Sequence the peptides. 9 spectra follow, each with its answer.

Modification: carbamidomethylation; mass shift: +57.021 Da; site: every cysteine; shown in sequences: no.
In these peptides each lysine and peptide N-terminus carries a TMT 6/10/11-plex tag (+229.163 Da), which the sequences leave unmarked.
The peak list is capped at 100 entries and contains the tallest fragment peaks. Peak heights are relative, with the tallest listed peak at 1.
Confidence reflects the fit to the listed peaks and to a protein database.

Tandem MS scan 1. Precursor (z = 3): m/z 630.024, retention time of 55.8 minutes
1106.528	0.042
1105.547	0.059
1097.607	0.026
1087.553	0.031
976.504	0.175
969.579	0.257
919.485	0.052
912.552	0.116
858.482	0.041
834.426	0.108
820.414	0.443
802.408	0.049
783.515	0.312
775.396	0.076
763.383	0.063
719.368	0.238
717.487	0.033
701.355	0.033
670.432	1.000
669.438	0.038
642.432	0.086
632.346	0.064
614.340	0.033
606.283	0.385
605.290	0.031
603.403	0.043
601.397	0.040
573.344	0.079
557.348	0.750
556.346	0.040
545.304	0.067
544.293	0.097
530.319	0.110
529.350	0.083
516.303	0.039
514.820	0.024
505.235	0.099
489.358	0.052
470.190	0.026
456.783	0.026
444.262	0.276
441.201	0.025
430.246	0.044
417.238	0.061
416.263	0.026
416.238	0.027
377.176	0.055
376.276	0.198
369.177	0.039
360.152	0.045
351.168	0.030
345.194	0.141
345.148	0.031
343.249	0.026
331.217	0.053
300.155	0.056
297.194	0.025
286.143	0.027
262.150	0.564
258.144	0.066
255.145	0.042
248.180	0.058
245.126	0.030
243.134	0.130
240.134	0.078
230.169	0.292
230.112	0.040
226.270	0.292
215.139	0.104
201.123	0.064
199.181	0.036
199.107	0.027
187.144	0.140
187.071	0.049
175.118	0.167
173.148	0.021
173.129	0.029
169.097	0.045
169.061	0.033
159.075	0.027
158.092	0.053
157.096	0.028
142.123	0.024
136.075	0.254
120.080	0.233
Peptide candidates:
#1 DVLLLEGVTLTQDSR: very high, 99%
Monoisotopic mass: 1887.0516 Da
Cleavages seen: 14 of 14
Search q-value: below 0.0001
Annotation: int. GV 157.096, y1-NH3 158.092, int. EG-CO 159.075, int. EG-H2O 169.061, int. VT-CO 173.129, y1 175.118, int. EG 187.071, int. TL-CO 187.144, int. VT 201.123, int. TL 215.139, int. TQ 230.112, whole tag 230.169, int. GVT-H2O 240.134, int. LE 243.134, y2-NH3 245.126, int. GVT 258.144, y2 262.150, int. LEG 300.155, b1 345.194, y3-NH3 360.152, y3 377.176, b2 444.262, y4 505.235, a3 529.350, b3 557.348, y5 606.283, b4 670.432, y6-H2O 701.355, y6 719.368, b5 783.515, y7-H2O 802.408, y7 820.414, b6 912.552, y8 919.485, b7 969.579, y9 976.504, y10 1105.547

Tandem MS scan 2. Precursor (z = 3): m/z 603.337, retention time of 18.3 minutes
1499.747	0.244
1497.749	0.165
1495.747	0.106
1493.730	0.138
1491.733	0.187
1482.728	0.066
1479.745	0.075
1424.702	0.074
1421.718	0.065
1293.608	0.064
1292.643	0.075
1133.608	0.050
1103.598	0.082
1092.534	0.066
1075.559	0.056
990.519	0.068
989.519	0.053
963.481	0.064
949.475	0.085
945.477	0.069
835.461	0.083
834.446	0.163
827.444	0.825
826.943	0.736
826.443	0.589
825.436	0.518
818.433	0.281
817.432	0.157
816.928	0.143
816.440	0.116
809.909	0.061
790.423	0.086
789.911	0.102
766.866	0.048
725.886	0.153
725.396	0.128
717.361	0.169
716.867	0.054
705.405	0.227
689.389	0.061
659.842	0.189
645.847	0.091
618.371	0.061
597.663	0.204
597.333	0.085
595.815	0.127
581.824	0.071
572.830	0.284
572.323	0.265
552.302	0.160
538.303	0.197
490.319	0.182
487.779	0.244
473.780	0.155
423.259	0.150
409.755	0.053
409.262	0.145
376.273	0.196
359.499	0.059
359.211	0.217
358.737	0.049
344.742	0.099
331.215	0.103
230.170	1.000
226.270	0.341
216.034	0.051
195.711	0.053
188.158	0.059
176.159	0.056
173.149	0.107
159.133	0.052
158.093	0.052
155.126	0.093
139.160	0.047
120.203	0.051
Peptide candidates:
#1 EKEEESQNK: very high, 99%
Monoisotopic mass: 1806.9932 Da
Cleavages seen: 8 of 8
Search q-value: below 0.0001
Annotation: whole tag 230.170, a1 331.215, b2 2+ 358.737, b1 359.211, y1 376.273, b3 2+ 423.259, b4 2+ 487.779, y2 490.319, b5 2+ 552.302, b6 2+ 595.815, parent-H2O 3+ 597.333, parent-NH3 3+ 597.663, y3 618.371, b7 2+ 659.842, y4 705.405, b8 2+ 716.867, y8 2+ 725.396, y5-H2O 816.440, y5-NH3 817.432, y5 834.446, y6-H2O 945.477, y6 963.481, y7 1092.534, b5 1103.598

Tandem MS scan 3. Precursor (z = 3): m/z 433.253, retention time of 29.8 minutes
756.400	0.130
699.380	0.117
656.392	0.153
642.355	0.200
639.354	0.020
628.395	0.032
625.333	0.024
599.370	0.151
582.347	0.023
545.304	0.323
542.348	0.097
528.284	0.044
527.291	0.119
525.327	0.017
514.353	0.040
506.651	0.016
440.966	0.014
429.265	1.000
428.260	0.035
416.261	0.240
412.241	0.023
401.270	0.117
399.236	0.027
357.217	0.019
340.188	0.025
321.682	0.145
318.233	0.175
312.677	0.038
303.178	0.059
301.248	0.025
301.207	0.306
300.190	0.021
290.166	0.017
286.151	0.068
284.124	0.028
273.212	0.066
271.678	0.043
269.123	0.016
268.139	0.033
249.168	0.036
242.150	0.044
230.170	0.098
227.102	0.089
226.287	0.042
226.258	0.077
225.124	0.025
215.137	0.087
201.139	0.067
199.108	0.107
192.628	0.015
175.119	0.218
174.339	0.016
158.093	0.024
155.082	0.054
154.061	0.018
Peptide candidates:
#1 AQLGGPELQR: very high, 99%
Monoisotopic mass: 1296.7353 Da
Cleavages seen: 9 of 9
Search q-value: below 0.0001
Annotation: int. GP 155.082, y1-NH3 158.093, y1 175.119, int. PE-CO 199.108, int. PE 227.102, whole tag 230.170, int. QL 242.150, a1 273.212, int. GPE 284.124, y2-NH3 286.151, b1 301.207, y2 303.178, y5-H2O 2+ 312.677, y5 2+ 321.682, int. PEL 340.188, y3-NH3 399.236, a2 401.270, b2-NH3 412.241, y3 416.261, b2 429.265, a3 514.353, b3-NH3 525.327, y4-H2O 527.291, b3 542.348, y4 545.304, b4-NH3 582.347, b4 599.370, y5-NH3 625.333, a5 628.395, y5 642.355, b5 656.392, y6 699.380, y7 756.400

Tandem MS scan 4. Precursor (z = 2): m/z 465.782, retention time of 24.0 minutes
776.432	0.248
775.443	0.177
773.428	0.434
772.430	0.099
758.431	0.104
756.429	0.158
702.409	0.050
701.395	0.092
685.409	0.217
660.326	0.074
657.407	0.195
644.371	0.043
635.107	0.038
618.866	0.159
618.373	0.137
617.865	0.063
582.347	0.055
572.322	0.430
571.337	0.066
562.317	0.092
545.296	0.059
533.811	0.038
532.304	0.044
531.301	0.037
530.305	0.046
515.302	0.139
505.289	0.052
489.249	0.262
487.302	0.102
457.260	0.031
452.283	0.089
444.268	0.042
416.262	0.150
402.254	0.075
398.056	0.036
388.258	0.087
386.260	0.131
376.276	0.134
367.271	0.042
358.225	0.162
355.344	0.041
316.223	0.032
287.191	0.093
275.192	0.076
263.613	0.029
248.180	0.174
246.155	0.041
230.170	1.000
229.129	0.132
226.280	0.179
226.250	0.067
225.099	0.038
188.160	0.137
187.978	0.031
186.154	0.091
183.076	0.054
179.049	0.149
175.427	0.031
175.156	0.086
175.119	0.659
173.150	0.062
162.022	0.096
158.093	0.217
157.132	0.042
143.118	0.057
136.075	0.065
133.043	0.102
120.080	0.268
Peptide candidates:
#1 GVEGLAR: high, 95%
Monoisotopic mass: 929.5497 Da
Cleavages seen: 6 of 6
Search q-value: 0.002
Annotation: y1-NH3 158.093, y1 175.119, y2-NH3 229.129, whole tag 230.170, y2 246.155, b1 287.191, b2 386.260, y4 416.262, a3 487.302, b3 515.302, b4 572.322, y6 644.371, b5 685.409

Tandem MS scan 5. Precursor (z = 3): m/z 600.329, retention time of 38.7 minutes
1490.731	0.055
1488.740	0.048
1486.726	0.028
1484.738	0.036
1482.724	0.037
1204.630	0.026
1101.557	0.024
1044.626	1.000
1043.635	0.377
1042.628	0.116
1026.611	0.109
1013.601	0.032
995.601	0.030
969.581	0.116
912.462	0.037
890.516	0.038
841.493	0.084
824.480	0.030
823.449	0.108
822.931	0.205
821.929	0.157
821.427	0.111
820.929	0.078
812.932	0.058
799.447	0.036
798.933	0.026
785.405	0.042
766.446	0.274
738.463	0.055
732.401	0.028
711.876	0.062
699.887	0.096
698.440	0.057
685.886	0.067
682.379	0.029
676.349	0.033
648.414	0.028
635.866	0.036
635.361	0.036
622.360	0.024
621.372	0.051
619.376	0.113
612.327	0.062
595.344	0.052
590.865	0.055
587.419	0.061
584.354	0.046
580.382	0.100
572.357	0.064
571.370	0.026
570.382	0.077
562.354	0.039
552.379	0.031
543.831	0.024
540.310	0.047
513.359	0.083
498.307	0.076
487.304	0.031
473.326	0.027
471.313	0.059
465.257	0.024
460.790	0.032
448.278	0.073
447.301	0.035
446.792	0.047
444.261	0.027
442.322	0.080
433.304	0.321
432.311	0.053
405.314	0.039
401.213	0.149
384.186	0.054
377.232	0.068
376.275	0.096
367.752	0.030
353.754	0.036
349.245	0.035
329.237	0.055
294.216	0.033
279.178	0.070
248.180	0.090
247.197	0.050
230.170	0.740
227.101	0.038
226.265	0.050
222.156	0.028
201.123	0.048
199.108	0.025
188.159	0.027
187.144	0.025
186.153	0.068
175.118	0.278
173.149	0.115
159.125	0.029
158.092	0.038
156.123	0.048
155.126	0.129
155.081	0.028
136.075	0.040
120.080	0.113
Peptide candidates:
#1 FAFSTEKEPER: very high, 99%
Monoisotopic mass: 1797.9667 Da
Cleavages seen: 8 of 10
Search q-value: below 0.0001
Annotation: immonium F 120.080, y1-NH3 158.092, y1 175.118, whole tag 230.170, a1 349.245, b1 377.232, y3-NH3 384.186, y3 401.213, y5 2+ 444.261, b2 448.278, b3 595.344, b7 2+ 635.361, b7 2+ M+1 635.866, y9 2+ 676.349, b4 682.379, b8 2+ 699.887, y10 2+ 711.876, b10 2+ 812.932, b6 912.462, y8 1204.630

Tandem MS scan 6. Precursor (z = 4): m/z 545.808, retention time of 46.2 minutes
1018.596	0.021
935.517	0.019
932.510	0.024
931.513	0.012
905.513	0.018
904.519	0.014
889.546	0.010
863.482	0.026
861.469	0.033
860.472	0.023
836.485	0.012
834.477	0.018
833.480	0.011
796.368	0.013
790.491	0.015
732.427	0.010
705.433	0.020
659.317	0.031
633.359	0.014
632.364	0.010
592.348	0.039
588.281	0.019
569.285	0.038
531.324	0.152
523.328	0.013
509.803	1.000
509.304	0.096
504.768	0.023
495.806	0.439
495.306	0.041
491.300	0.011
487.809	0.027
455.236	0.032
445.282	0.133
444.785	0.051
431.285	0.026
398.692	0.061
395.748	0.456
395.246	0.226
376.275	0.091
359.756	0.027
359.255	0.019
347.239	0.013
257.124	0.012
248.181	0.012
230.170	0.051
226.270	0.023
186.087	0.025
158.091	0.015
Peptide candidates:
#1 ENDAHLVEVNLNNIK: high, 90%
Monoisotopic mass: 2179.2003 Da
Cleavages seen: 7 of 14
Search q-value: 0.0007
Annotation: whole tag 230.170, y1 376.275, b5 2+ 398.692, b6 2+ 455.236, b7 2+ 504.768, b8 2+ 569.285, b3 588.281, b4 659.317, b5 796.368

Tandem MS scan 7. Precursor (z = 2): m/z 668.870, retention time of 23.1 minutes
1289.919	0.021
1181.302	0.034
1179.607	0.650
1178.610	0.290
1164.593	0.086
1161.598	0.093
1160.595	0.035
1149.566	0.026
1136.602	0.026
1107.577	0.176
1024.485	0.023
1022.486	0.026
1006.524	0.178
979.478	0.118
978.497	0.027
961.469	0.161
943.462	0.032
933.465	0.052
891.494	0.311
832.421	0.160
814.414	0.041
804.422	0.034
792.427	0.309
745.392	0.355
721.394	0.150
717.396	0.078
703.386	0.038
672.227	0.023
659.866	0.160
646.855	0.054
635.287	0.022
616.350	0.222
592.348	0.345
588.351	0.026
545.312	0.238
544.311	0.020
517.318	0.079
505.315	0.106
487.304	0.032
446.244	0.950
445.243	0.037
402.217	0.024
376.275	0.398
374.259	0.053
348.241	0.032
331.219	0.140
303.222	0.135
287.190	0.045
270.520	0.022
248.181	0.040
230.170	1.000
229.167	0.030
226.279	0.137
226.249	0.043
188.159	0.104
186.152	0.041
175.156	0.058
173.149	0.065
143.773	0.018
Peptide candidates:
#1 TDVAESEK: very high, 99%
Monoisotopic mass: 1335.7288 Da
Cleavages seen: 7 of 7
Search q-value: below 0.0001
Annotation: whole tag 230.170, a1 303.222, b1 331.219, y1 376.275, b2 446.244, y2-H2O 487.304, y2 505.315, a3 517.318, b3 545.312, a4 588.351, y3 592.348, b4 616.350, parent-H2O 2+ 659.866, y4-H2O 703.386, a5 717.396, y4 721.394, b5 745.392, y5 792.427, b6-H2O 814.414, b6 832.421, y6 891.494, a7 933.465, b7-H2O 943.462, b7 961.469, y7 1006.524

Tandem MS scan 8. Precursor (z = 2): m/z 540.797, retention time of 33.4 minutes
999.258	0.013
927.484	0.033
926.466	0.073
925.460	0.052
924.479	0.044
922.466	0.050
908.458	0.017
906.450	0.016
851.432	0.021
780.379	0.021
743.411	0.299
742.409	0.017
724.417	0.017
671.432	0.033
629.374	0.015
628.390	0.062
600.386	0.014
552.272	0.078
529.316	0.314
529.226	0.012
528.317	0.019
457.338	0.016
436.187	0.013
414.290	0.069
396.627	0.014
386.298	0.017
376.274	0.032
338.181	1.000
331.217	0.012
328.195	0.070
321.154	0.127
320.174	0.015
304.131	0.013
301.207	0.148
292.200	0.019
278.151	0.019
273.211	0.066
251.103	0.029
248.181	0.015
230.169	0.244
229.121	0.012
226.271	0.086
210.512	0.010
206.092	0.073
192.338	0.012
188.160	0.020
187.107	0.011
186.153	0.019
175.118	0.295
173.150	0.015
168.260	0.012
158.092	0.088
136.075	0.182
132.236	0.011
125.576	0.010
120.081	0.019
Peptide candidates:
#1 ALDVDYR: very high, 99%
Monoisotopic mass: 1079.5814 Da
Cleavages seen: 6 of 6
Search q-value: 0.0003
Annotation: immonium Y 136.075, y1-NH3 158.092, y1 175.118, whole tag 230.169, a1 273.211, b1 301.207, y2-NH3 321.154, y2 338.181, a2 386.298, b2 414.290, b3 529.316, y4 552.272, a4 600.386, b4 628.390, b5 743.411, y6 780.379

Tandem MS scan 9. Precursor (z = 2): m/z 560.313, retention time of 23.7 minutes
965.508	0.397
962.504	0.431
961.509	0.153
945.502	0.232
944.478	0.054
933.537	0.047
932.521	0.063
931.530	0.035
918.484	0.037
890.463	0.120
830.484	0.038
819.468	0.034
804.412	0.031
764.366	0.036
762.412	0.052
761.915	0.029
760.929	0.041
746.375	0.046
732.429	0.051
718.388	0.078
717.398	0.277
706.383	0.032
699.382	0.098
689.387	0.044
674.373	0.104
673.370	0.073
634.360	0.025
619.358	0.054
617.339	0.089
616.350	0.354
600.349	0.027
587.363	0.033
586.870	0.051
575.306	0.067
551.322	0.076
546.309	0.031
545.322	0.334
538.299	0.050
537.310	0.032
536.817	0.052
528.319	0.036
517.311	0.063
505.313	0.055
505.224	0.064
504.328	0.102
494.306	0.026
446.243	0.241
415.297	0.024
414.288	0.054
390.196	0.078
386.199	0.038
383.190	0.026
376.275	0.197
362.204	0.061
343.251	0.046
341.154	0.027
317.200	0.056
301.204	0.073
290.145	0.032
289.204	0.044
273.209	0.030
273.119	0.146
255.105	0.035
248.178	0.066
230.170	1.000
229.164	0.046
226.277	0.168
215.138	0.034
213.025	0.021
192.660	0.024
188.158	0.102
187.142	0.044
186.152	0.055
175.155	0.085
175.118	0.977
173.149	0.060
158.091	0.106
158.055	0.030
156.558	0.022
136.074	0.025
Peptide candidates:
#1 SEVATIDR: very high, 99%
Monoisotopic mass: 1118.6134 Da
Cleavages seen: 7 of 7
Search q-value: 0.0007
Annotation: y1-NH3 158.091, y1 175.118, whole tag 230.170, y2-NH3 273.119, a1 289.204, y2 290.145, b1 317.200, y3-NH3 386.199, b2 446.243, a3 517.311, b3 545.322, y5 575.306, b4 616.350, y6 674.373, b5-H2O 699.382, b5 717.398, b6 830.484, b7 945.502

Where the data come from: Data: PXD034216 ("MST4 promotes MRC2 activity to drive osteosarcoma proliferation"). The sample material stems from Homo sapiens. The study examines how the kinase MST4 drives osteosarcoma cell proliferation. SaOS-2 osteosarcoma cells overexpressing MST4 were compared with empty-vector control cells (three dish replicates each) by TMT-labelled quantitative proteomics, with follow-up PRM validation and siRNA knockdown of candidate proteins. The sample: strain: SaOS-2; material: osteosarcoma cells; tmt mix: MST4 overexpression and empty vector control, three replicates each. The protein sample was treated with trypsin for digestion. Run on Orbitrap Fusion, fragmented with HCD.